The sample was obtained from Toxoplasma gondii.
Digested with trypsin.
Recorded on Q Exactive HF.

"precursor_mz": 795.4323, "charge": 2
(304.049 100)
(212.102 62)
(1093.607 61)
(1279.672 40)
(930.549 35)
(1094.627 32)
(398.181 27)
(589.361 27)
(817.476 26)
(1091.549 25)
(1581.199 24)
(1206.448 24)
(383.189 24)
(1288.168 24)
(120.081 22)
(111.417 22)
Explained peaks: [(1093.607, "y9+"), (1279.672, "y10+"), (930.549, "y8+"), (398.181, "int PNW"), (589.361, "y5+"), (817.476, "y7+")]
Best hit: VPNWYLDISLLEK (0.90)
Modifications: none; Monoisotopic mass: 1588.8501 Da; Matched intensity: 38%; Backbone bonds with an ion: 5 of 12